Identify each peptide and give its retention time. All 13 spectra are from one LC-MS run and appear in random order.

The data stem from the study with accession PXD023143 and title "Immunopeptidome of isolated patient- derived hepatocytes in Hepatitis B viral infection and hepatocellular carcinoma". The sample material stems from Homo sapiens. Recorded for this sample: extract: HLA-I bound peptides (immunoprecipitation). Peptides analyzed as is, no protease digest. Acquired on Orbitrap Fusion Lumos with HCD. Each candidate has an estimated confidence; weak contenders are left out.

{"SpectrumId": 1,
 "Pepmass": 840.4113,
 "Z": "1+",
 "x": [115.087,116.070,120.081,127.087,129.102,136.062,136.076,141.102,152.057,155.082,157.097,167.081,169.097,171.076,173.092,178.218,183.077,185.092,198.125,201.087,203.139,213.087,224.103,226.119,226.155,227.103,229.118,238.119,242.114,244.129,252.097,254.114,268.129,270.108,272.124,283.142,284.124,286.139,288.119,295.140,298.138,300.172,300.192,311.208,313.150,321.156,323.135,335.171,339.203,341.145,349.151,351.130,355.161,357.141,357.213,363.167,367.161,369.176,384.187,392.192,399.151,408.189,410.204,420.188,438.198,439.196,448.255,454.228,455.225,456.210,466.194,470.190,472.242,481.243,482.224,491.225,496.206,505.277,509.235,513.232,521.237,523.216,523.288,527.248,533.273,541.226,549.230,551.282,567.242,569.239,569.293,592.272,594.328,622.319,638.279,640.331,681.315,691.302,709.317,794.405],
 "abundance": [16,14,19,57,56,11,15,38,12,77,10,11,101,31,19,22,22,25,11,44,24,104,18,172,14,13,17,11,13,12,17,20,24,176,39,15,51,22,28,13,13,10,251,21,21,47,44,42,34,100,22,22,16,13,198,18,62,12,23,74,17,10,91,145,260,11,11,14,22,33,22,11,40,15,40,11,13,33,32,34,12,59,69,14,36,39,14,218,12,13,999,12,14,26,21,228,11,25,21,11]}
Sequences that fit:
1) EAAPDGPAL | 0.99
Peak identities:
| m/z | ion |
|---|---|
| 569.293 | y6 |
| 438.198 | int. PDGPA |
| 300.192 | y3 |
| 640.331 | y7 |
| 551.282 | y6-H2O |
| 357.213 | y4 |
| 270.108 | int. PDG |
| 226.119 | int. GPA |
| 213.087 | int. PD |
| 169.097 | int. AP |
| 341.145 | int. APDG |
| 155.082 | int. GP |
| 367.161 | int. PDGP |
| 523.216 | b6-H2O |
| 127.087 | int. GP-CO |
| 284.124 | int. APD |
| 201.087 | b2 |
| 472.242 | y5 |
| 272.124 | b3 |
| 541.226 | b6 |
| 141.102 | int. AP-CO |
| 339.203 | y4-H2O |
| 513.232 | a6 |
| 622.319 | y7-H2O |
| 691.302 | b8-H2O |
| 185.092 | int. PD-CO |
| 203.139 | y2 |
| 466.194 | b5-H2O |
| 638.279 | b7 |
| 709.317 | b8 |
| 173.092 | a2 |
| 355.161 | int. AAPD |
| 454.228 | y5-H2O |
| 369.176 | b4 |
| 244.129 | a3 |
RT (min): 48.9

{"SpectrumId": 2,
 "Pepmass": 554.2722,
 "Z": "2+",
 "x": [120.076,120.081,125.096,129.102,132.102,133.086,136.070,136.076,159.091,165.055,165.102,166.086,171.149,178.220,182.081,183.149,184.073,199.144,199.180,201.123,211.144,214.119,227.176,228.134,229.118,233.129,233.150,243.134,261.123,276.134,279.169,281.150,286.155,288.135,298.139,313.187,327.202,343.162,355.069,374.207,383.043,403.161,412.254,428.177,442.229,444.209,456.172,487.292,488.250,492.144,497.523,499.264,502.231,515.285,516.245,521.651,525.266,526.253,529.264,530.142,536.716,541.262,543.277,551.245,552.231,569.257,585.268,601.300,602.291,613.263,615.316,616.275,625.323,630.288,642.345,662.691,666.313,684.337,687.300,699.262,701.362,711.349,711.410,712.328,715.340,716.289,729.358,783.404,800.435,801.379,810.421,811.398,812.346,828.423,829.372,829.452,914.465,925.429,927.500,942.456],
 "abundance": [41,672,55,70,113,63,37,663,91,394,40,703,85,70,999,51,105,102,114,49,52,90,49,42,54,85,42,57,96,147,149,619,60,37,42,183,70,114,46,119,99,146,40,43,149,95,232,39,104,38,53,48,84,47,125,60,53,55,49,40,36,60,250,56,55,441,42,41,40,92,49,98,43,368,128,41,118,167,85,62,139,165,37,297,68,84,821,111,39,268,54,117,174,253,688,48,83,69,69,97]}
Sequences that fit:
1) LPDNEPYIF | 0.99
Peak identities:
| m/z | ion |
|---|---|
| 166.086 | y1 |
| 829.372 | b7 |
| 120.081 | imm(F) |
| 136.076 | imm(Y) |
| 569.257 | b5 |
| 801.379 | a7 |
| 456.172 | int. PDNE |
| 812.346 | b7-NH3 |
| 279.169 | y2 |
| 442.229 | y3 |
| 374.207 | int. PYI |
| 666.313 | b6 |
| 942.456 | b8 |
| 716.289 | int. PDNEPY |
| 914.465 | a8 |
| 925.429 | b8-NH3 |
| 541.262 | a5 |
| 551.245 | b5-H2O |
| 552.231 | b5-NH3 |
| 211.144 | b2 |
| 183.149 | a2 |
RT (min): 80.9

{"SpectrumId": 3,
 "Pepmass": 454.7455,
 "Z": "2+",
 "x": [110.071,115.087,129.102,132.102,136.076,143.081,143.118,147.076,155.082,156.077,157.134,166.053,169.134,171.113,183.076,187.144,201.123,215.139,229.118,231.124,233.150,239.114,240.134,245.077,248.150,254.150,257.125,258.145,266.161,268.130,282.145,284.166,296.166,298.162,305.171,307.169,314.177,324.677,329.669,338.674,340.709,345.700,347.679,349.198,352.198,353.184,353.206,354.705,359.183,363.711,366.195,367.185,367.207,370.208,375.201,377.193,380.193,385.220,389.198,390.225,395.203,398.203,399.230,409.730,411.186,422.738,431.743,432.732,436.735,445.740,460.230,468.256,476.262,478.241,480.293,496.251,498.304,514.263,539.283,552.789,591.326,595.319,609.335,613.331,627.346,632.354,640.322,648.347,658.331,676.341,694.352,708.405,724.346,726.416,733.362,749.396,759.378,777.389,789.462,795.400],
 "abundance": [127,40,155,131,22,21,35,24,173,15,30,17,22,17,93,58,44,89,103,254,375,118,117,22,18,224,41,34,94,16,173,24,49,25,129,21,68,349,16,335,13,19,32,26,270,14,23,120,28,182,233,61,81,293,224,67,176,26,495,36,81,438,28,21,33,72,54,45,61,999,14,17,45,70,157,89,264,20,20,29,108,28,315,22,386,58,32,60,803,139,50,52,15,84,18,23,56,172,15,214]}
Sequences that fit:
1) (pyro)-QAVEKHTL | 0.99
Peak identities:
| m/z | ion |
|---|---|
| 445.740 | parent-H2O²⁺ |
| 658.331 | b6-H2O |
| 389.198 | b7²⁺ |
| 627.346 | y5 |
| 233.150 | y2 |
| 338.674 | b6²⁺ |
| 609.335 | y5-H2O |
| 370.208 | y3 |
| 352.198 | y3-H2O |
| 498.304 | y4 |
| 254.150 | a3 |
| 363.711 | y6²⁺ |
| 380.193 | b7-H2O²⁺ |
| 282.145 | b3 |
| 155.082 | a2 |
| 777.389 | b7 |
| 480.293 | y4-H2O |
| 676.341 | b6 |
| 132.102 | y1 |
| 305.171 | y5-H2O²⁺ |
| 110.071 | imm(H) |
| 354.705 | y6-H2O²⁺ |
| 239.114 | int. HT |
| 240.134 | int. EK-H2O |
| 229.118 | int. VE |
| 266.161 | int. KH |
| 183.076 | b2 |
| 496.251 | int. EKHT |
| 215.139 | y2-H2O |
| 726.416 | y6 |
| 395.203 | int. EKH |
| 367.207 | int. KHT |
| 314.177 | y5²⁺ |
| 377.193 | int. EKH-H2O |
| 648.347 | a6 |
| 759.378 | b7-H2O |
| 708.405 | y6-H2O |
| 201.123 | int. VE-CO |
| 390.225 | y7-H2O²⁺ |
| 143.118 | int. AV-CO |
| 258.145 | int. EK |
| 411.186 | b4 |
| 399.230 | y7²⁺ |
| 349.198 | int. KHT-H2O |
| 749.396 | a7 |
| 539.283 | b5 |
| 171.113 | int. AV |
| 329.669 | b6-H2O²⁺ |
RT (min): 34.8

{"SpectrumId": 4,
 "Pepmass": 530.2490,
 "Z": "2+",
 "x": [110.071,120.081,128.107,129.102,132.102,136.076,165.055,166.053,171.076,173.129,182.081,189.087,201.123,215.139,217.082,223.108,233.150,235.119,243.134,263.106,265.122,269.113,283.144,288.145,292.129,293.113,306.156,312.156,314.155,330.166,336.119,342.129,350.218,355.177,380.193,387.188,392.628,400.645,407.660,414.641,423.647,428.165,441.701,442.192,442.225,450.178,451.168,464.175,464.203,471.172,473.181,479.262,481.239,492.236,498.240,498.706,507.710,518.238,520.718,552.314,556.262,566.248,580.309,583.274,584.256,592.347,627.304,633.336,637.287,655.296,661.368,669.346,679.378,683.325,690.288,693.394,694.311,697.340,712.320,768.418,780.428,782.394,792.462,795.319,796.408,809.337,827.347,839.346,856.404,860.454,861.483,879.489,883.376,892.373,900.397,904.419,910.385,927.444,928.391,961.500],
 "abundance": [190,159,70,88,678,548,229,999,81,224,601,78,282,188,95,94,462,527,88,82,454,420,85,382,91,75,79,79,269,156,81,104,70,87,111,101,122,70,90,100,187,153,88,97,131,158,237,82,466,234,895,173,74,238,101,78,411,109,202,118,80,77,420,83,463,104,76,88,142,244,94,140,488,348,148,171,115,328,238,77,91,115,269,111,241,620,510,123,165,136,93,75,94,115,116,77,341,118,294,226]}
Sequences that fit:
1) HPAWYGDTL | 0.99
Peak identities:
| m/z | ion |
|---|---|
| 132.102 | y1 |
| 809.337 | b7-H2O |
| 136.076 | imm(Y) |
| 235.119 | b2 |
| 827.347 | b7 |
| 233.150 | y2 |
| 288.145 | b3-H2O |
| 910.385 | b8-H2O |
| 928.391 | b8 |
| 655.296 | b5 |
| 492.236 | b4 |
| 712.320 | b6 |
| 110.071 | imm(H) |
| 215.139 | y2-H2O |
| 330.166 | y3-H2O |
| 690.288 | int. PAWYGD |
| 637.287 | b5-H2O |
| 900.397 | a8 |
| 694.311 | b6-H2O |
| 518.238 | int. PAWY |
| 387.188 | y4-H2O |
| 355.177 | int. PAW |
| 336.119 | int. YGD |
| 306.156 | b3 |
| 904.419 | y8-H2O |
| 627.304 | a5 |
RT (min): 60.2

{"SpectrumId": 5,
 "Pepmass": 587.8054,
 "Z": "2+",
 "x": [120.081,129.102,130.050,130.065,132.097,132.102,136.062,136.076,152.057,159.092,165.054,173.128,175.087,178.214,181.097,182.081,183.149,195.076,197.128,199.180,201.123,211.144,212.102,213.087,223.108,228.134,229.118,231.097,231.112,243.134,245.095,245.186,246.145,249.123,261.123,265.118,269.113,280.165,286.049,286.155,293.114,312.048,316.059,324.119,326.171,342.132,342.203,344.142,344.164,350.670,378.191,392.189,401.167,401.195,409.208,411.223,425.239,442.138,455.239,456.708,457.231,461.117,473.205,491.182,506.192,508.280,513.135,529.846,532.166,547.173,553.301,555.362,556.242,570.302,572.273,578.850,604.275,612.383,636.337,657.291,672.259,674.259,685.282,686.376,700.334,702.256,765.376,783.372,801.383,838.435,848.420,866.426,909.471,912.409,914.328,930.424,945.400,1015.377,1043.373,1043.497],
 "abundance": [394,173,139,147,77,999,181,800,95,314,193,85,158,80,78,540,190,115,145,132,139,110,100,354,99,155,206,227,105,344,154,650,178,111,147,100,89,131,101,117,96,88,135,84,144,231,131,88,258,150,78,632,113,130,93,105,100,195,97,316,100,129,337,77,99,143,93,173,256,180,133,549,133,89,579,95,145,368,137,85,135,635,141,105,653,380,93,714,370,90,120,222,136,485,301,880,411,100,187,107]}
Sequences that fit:
1) M(ox)PVEVQTELL | 0.95
Peak identities:
| m/z | ion |
|---|---|
| 132.102 | y1 |
| 930.424 | b8 |
| 783.372 | b7-H2O |
| 700.334 | b6 |
| 245.186 | y2 |
| 572.273 | b5 |
| 912.409 | b8-H2O |
| 801.383 | b7 |
| 473.205 | b4 |
| 344.164 | b3 |
| 866.426 | b8-CH4SO |
| 245.095 | b2 |
| 326.171 | int. PVE |
| 508.280 | b5-CH4SO |
| 636.337 | b6-CH4SO |
| 553.301 | int. PVEVQ |
| 280.165 | b3-CH4SO |
| 425.239 | int. PVEV |
| 409.208 | b4-CH4SO |
| 181.097 | b2-CH4SO |
RT (min): 70.9

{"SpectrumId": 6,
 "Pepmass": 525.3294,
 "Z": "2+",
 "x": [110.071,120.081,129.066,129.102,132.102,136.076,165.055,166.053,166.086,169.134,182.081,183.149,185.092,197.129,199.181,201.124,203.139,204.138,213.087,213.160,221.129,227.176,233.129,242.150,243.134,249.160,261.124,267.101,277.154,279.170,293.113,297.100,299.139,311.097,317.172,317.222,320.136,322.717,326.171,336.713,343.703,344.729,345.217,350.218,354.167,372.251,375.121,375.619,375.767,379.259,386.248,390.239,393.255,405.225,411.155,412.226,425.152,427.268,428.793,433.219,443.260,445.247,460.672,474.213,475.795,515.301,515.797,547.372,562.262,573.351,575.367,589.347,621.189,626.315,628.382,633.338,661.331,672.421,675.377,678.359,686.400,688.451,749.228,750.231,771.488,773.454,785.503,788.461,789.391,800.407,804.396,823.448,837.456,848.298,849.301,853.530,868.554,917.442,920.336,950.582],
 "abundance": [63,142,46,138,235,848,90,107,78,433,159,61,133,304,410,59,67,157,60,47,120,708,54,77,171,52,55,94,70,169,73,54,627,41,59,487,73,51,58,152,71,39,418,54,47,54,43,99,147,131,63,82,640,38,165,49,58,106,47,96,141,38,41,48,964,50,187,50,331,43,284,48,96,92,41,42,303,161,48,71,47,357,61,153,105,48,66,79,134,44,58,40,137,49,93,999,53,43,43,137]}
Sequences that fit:
1) VPPKLHVLF | 0.99
Peak identities:
| m/z | ion |
|---|---|
| 853.530 | y7 |
| 475.795 | y8²⁺ |
| 169.134 | a2 |
| 688.451 | int. PKLHVL |
| 197.129 | b2 |
| 575.367 | int. PKLHV |
| 279.170 | y2 |
| 672.421 | b6 |
| 336.713 | b6²⁺ |
| 120.081 | imm(F) |
| 950.582 | y8 |
| 427.268 | y7²⁺ |
| 771.488 | b7 |
| 166.086 | y1 |
| 110.071 | imm(H) |
| 386.248 | b7²⁺ |
| 350.218 | int. LHV |
| 515.301 | y4 |
| 573.351 | int. PPKLH |
| 628.382 | y5 |
RT (min): 63.7

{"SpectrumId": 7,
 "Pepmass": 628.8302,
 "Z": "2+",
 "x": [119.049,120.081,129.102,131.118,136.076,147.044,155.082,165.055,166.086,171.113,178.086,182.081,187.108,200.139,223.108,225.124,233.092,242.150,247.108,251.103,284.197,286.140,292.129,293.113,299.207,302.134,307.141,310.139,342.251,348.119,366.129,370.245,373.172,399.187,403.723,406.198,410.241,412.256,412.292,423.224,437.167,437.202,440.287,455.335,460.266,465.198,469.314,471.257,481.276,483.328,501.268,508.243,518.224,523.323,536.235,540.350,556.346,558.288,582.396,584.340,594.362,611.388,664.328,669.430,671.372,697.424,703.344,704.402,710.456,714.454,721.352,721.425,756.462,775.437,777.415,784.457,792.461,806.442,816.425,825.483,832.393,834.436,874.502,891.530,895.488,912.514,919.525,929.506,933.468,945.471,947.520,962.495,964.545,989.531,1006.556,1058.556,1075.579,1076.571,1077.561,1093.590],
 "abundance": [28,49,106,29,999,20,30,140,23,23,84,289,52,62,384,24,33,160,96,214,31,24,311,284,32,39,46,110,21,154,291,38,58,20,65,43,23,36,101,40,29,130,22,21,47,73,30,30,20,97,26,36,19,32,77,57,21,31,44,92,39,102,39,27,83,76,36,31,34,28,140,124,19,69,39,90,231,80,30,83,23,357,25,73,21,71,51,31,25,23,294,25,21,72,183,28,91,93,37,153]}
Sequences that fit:
1) YSDVAKGILQY | 0.99
Peak identities:
| m/z | ion |
|---|---|
| 136.076 | imm(Y) |
| 223.108 | a2 |
| 834.436 | b8 |
| 292.129 | y2-H2O |
| 947.520 | b9 |
| 366.129 | b3 |
| 182.081 | y1 |
| 293.113 | y2-NH3 |
| 792.461 | y7 |
| 251.103 | b2 |
| 1006.556 | y9 |
| 242.150 | int. LQ |
| 348.119 | b3-H2O |
| 1093.590 | y10 |
| 721.352 | b7 |
| 437.202 | a4 |
| 721.425 | y6 |
| 310.139 | y2 |
| 412.292 | int. KGIL |
| 1076.571 | y10-NH3 |
| 1075.579 | b10 |
| 806.442 | a8 |
| 536.235 | b5 |
| 465.198 | b4 |
| 891.530 | y8 |
| 989.531 | y9-NH3 |
| 775.437 | y7-NH3 |
| 200.139 | int. AK |
| 373.172 | int. SDVA |
| 919.525 | a9 |
| 406.198 | y3-NH3 |
| 423.224 | y3 |
| 302.134 | int. SDV |
| 664.328 | b6 |
| 370.245 | int. AKGI |
| 508.243 | a5 |
| 703.344 | b7-H2O |
| 412.256 | int. GILQ |
| 233.092 | b2-H2O |
| 299.207 | int. VAK |
| 929.506 | b9-H2O |
| 704.402 | y6-NH3 |
| 284.197 | int. GIL |
| 816.425 | b8-H2O |
| 1058.556 | b10-NH3 |
| 874.502 | y8-NH3 |
| 286.140 | int. DVA |
| 171.113 | int. VA |
| 518.224 | b5-H2O |
RT (min): 63.4

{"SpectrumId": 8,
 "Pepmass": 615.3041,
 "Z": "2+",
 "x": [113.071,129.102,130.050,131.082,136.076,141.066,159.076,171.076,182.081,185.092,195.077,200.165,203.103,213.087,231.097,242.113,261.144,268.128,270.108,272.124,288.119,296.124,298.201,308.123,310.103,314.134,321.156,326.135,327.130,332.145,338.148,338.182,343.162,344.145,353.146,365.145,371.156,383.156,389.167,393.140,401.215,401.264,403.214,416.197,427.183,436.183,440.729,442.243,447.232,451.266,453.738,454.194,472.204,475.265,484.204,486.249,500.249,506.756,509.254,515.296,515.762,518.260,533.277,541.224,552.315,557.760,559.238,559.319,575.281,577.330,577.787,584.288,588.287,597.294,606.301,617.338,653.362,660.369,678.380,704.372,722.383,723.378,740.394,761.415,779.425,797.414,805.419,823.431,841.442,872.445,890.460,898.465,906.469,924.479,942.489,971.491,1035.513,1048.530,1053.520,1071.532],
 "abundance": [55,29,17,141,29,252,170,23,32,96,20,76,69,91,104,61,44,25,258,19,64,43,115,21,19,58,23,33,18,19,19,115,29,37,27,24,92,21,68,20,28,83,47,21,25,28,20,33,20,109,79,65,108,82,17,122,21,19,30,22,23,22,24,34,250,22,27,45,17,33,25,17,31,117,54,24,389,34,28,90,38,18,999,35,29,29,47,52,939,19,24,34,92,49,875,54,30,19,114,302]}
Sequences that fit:
1) GTETTSTTLRY | 0.99
Peak identities:
| m/z | ion |
|---|---|
| 740.394 | y6 |
| 841.442 | y7 |
| 942.489 | y8 |
| 653.362 | y5 |
| 1071.532 | y9 |
| 270.108 | b3-H2O |
| 141.066 | b2-H2O |
| 552.315 | y4 |
| 159.076 | b2 |
| 131.082 | a2 |
| 338.182 | y2 |
| 1053.520 | y9-H2O |
| 451.266 | y3 |
| 472.204 | b5-H2O |
| 231.097 | int. TE |
| 185.092 | int. TT-H2O |
| 371.156 | b4-H2O |
| 213.087 | int. TE-H2O |
| 203.103 | int. TT |
| 389.167 | b4 |
| 288.119 | b3 |
| 314.134 | int. TET-H2O |
| 606.301 | parent-H2O²⁺ |
| 823.431 | y7-H2O |
| 924.479 | y8-H2O |
| 722.383 | y6-H2O |
| 182.081 | y1 |
| 136.076 | imm(Y) |
| 559.238 | b6-H2O |
| 577.787 | y10-H2O²⁺ |
| 321.156 | y2-NH3 |
| 515.762 | b10-H2O²⁺ |
| 332.145 | int. TET |
| 1048.530 | b10 |
RT (min): 41.5

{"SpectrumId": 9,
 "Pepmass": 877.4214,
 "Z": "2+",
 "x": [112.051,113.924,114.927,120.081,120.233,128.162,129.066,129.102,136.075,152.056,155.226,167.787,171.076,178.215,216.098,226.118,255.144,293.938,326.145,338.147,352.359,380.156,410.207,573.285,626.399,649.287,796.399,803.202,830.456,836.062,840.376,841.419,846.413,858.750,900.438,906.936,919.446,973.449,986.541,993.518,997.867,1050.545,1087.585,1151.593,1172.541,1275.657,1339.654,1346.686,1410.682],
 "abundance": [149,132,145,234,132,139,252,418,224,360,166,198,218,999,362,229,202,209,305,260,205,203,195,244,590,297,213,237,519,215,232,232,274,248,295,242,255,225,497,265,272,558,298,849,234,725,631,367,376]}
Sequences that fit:
1) GASQAGMTGYGM(ox)PRQIL | 0.99
Peak identities:
| m/z | ion |
|---|---|
| 1151.593 | y10 |
| 1275.657 | y12-CH4SO |
| 1339.654 | y12 |
| 626.399 | y5 |
| 1050.545 | y9 |
| 830.456 | y7 |
| 986.541 | y9-CH4SO |
| 1410.682 | y13 |
| 1346.686 | y13-CH4SO |
| 216.098 | b3 |
| 326.145 | b4-H2O |
| 1087.585 | y10-CH4SO |
| 993.518 | y8 |
| 129.066 | b2 |
| 136.075 | imm(Y) |
RT (min): 60.1

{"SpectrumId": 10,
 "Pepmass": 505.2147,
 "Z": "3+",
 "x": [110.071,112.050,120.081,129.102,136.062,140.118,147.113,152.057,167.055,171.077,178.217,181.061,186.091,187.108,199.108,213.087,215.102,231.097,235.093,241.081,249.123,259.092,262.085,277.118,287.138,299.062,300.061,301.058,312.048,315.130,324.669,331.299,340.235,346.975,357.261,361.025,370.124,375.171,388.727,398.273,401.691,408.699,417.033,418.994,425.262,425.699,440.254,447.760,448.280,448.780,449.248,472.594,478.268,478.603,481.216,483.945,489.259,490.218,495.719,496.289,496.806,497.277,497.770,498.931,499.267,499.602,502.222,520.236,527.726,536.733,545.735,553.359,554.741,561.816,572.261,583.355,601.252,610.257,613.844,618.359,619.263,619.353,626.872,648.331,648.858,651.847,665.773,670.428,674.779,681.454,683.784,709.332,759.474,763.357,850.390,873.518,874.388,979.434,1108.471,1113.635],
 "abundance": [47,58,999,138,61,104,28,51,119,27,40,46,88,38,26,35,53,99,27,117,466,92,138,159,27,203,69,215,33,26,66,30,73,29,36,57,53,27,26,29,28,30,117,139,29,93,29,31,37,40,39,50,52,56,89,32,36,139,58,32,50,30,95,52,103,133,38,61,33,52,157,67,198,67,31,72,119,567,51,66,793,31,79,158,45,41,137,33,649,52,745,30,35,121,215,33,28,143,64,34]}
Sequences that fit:
1) FEEEESDKRESE | 0.99
Peak identities:
| m/z | ion |
|---|---|
| 120.081 | imm(F) |
| 619.263 | y10²⁺ |
| 610.257 | y10-H2O²⁺ |
| 249.123 | a2 |
| 850.390 | y7 |
| 554.741 | y9²⁺ |
| 277.118 | b2 |
| 648.331 | y5 |
| 545.735 | y9-H2O²⁺ |
| 979.434 | y8 |
| 490.218 | y8²⁺ |
| 763.357 | y6 |
| 241.081 | int. EE-H2O |
| 231.097 | int. EE-CO |
| 425.699 | y7²⁺ |
| 259.092 | int. EE |
| 481.216 | y8-H2O²⁺ |
| 324.669 | y5²⁺ |
| 1108.471 | y9 |
| 520.236 | y4 |
| 502.222 | y4-H2O |
| 235.093 | y2 |
RT (min): 22.3

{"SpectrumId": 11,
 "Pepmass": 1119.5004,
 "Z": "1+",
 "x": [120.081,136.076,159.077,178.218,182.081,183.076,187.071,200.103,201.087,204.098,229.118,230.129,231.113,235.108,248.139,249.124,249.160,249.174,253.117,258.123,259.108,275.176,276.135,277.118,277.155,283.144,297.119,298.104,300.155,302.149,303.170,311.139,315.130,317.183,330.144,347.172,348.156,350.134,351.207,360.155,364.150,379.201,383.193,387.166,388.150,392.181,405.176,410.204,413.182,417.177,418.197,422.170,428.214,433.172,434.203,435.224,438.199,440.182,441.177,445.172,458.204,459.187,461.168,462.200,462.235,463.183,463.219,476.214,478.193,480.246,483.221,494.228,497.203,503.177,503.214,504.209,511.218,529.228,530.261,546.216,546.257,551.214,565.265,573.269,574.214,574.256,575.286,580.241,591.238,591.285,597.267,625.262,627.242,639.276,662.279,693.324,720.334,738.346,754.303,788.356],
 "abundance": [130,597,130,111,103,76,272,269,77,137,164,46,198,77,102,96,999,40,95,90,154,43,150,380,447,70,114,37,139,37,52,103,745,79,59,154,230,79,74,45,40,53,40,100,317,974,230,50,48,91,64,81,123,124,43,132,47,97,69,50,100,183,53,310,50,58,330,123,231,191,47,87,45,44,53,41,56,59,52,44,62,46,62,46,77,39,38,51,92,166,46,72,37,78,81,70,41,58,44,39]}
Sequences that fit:
1) YIDAQFEAY | 0.99
Peak identities:
| m/z | ion |
|---|---|
| 249.160 | a2 |
| 392.181 | b3 |
| 315.130 | int. DAQ |
| 136.076 | imm(Y) |
| 277.155 | b2 |
| 463.219 | b4 |
| 462.200 | int. DAQF |
| 348.156 | int. FEA |
| 405.176 | int. QFE |
| 347.172 | int. AQF |
| 300.155 | int. IDA |
| 435.224 | a4 |
| 120.081 | imm(F) |
| 476.214 | int. AQFE |
| 428.214 | int. IDAQ |
| 182.081 | y1 |
| 387.166 | int. QFE-H2O |
| 253.117 | y2 |
| 639.276 | y5-H2O |
| 235.108 | y2-H2O |
| 529.228 | y4 |
| 330.144 | int. FEA-H2O |
| 738.346 | b6 |
| 511.218 | y4-H2O |
| 573.269 | b5-H2O |
| 720.334 | b6-H2O |
| 364.150 | y3-H2O |
| 574.256 | b5-NH3 |
RT (min): 67.3

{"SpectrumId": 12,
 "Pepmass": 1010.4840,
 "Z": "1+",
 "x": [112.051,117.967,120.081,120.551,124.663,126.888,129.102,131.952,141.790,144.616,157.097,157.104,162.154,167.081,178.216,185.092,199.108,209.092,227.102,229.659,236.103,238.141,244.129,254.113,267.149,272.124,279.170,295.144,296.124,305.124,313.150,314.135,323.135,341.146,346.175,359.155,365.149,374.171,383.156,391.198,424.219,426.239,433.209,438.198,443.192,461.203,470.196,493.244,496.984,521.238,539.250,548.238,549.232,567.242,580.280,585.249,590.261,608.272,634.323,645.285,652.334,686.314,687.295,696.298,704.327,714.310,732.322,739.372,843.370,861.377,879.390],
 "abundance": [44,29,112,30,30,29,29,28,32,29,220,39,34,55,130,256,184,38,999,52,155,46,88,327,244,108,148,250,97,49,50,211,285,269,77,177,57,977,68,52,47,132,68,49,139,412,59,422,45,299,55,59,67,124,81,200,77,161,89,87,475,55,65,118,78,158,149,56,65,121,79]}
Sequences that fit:
1) SPSSPEFFL | 0.99
Peak identities:
| m/z | ion |
|---|---|
| 374.171 | int. PEF |
| 652.334 | y5 |
| 461.203 | int. SPEF |
| 521.238 | int. PEFF |
| 341.146 | b4-H2O |
| 185.092 | b2 |
| 157.097 | a2 |
| 314.135 | int. SPE |
| 585.249 | b6 |
| 359.155 | b4 |
| 714.310 | b7-H2O |
| 732.322 | b7 |
| 279.170 | y2 |
| 426.239 | y3 |
| 567.242 | b6-H2O |
| 861.377 | b8-H2O |
| 120.081 | imm(F) |
| 272.124 | b3 |
| 296.124 | int. SPE-H2O |
| 634.323 | y5-H2O |
| 244.129 | a3 |
| 645.285 | int. PSSPEF |
| 879.390 | b8 |
| 704.327 | a7 |
| 739.372 | y6 |
| 438.198 | b5-H2O |
RT (min): 85.7

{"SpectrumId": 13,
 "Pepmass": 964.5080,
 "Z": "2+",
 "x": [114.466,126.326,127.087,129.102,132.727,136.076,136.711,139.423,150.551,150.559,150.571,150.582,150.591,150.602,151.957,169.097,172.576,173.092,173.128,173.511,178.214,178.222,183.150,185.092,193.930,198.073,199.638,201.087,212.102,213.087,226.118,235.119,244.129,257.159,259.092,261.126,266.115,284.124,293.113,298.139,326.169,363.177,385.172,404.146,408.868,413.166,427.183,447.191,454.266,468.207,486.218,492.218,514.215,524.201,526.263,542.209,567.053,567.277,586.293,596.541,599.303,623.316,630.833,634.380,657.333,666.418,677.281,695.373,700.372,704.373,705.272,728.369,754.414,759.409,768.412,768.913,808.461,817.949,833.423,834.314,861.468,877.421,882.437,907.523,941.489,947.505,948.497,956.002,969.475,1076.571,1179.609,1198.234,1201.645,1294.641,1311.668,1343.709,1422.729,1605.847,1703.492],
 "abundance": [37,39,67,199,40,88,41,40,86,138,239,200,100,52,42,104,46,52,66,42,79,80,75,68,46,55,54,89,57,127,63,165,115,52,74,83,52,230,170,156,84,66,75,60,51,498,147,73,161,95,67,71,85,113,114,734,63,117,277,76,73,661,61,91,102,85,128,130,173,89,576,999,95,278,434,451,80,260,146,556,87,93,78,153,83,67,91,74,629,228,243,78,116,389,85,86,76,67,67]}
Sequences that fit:
1) RVSQDAAPGSPLDKLVSST | 0.99
Peak identities:
| m/z | ion |
|---|---|
| 728.369 | b7 |
| 969.475 | b10 |
| 768.913 | b15²⁺ 13C |
| 768.412 | b15²⁺ |
| 1294.641 | b13 |
| 759.409 | b15-H2O²⁺ |
| 586.293 | b5 |
| 817.949 | b16²⁺ |
| 1179.609 | b12 |
| 700.372 | a7 |
| 454.266 | int. PLDK |
| 567.277 | int. PGSPLD |
| 657.333 | b6 |
| 634.380 | y6 |
| 861.468 | b17²⁺ |
| 666.418 | int. PLDKLV |
| 326.169 | int. PLD |
| 882.437 | b9 |
| 1422.729 | b14 |
| 956.002 | parent-NH3²⁺ |
| 226.118 | int. APG |
RT (min): 60.7